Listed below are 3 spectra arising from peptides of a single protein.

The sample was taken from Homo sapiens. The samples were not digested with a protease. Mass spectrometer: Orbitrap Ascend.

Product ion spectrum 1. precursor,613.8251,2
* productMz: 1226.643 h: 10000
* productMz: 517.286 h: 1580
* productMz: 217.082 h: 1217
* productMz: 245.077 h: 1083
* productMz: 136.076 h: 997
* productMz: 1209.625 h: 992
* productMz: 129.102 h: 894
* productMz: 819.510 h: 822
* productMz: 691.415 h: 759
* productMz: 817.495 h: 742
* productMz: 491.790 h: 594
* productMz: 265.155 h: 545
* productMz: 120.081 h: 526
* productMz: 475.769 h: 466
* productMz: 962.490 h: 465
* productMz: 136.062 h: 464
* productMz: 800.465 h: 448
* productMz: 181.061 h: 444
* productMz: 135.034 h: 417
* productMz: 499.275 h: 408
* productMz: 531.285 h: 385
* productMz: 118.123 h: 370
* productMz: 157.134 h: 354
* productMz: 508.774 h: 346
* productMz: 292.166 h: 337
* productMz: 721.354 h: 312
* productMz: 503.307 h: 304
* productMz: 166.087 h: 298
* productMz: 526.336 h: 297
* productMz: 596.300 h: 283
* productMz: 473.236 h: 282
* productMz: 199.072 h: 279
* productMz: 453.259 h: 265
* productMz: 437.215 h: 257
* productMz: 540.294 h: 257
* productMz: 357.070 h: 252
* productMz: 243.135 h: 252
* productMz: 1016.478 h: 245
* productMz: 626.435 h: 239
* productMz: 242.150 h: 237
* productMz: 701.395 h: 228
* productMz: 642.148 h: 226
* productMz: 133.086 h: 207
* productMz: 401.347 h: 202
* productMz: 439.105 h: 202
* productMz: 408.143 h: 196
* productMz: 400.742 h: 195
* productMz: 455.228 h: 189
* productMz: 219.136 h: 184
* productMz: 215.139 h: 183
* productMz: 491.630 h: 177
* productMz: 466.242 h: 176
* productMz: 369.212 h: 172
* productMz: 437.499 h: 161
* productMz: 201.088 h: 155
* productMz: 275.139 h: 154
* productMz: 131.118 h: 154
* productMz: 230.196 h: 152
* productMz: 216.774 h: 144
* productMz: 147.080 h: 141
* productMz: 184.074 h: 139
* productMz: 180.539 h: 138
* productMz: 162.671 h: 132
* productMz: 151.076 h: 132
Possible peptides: {"DEYKGKLQVF": 0.99}
Ions assigned:
mz,ion
166.09,y1
265.16,y2
691.42,y6
819.51,y7
491.79,y8^2
245.08,b2
408.14,b3
721.35,b6
962.49,b8
531.29,b9^2
473.24,b8-17^2
217.08,a2
1226.64,precursor
120.08,Imm-F
136.08,Imm-Y

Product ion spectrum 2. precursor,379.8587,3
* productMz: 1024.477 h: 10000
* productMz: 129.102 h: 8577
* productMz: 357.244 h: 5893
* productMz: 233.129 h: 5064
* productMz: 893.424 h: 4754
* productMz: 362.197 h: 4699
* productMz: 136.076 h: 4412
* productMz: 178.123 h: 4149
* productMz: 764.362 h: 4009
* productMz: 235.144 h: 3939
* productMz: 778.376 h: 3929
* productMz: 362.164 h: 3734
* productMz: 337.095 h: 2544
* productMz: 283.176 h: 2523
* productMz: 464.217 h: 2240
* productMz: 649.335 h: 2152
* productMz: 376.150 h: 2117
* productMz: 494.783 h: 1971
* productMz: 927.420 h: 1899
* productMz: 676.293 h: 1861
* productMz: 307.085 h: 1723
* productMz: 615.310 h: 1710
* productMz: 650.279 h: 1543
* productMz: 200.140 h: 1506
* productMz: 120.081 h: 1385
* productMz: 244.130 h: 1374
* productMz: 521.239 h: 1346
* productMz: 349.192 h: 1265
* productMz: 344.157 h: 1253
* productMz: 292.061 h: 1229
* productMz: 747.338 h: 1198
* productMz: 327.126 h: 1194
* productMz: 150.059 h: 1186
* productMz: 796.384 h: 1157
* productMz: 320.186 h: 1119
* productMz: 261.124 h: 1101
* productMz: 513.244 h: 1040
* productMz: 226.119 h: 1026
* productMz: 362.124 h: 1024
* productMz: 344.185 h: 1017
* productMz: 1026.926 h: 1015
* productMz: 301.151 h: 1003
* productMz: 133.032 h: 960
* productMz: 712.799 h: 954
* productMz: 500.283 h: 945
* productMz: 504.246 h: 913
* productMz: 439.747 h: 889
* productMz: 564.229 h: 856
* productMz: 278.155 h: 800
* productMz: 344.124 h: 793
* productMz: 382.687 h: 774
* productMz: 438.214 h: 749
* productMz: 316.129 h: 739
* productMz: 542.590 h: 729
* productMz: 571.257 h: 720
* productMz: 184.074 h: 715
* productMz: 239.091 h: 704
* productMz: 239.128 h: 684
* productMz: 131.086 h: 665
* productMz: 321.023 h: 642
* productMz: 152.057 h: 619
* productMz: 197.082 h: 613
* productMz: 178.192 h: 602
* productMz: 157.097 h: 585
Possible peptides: {"IPYDKGDAKM": 0.99}
Ions assigned:
mz,ion
150.06,y1
278.16,y2
349.19,y3
464.22,y4
521.24,y5
261.12,y5^2
649.34,y6
764.36,y7
382.69,y7^2
927.42,y8
1024.48,y9
747.34,y7-17
301.15,internal-DKG
376.15,internal-PYD
504.25,internal-PYDK
676.29,internal-PYDKGD
136.08,Imm-Y

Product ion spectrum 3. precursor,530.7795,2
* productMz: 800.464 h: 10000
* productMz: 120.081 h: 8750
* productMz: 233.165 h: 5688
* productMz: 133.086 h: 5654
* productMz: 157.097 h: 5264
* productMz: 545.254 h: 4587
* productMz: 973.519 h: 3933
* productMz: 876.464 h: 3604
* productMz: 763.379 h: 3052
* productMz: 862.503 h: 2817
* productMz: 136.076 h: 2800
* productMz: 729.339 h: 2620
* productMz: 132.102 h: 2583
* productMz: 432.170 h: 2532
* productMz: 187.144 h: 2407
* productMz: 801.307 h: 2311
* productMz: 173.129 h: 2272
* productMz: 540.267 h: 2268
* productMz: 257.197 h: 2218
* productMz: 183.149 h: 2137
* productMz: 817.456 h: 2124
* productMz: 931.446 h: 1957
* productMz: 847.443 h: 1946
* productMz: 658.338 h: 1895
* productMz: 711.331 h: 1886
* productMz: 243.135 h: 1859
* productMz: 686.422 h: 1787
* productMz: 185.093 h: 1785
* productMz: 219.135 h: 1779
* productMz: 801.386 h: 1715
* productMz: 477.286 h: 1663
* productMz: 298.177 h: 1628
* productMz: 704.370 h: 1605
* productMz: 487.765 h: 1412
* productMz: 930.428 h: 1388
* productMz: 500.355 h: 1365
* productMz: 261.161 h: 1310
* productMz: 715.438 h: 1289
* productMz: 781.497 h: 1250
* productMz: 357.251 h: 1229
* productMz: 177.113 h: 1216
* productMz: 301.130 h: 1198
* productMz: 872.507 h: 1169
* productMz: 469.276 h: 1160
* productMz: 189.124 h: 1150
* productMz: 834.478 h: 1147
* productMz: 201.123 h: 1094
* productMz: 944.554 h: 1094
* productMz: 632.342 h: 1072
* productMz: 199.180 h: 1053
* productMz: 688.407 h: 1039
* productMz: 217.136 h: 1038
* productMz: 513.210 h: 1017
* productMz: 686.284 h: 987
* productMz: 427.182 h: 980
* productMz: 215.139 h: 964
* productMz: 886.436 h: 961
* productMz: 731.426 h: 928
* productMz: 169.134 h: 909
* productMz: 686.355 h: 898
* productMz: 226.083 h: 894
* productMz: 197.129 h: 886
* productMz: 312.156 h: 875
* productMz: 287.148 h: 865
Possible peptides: {"SPLMYHISL": 0.99}
Ions assigned:
mz,ion
132.10,y1
219.14,y2
469.28,y4
632.34,y5
763.38,y6
876.46,y7
973.52,y8
185.09,b2
298.18,b3
729.34,b6
201.12,y2-18
711.33,b6-18
157.10,a2
432.17,internal-MYH
545.25,internal-LMYH
136.08,Imm-Y

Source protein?
Inositol 1,4,5-trisphosphate-gated calcium channel ITPR3 (ITPR3, Q14573).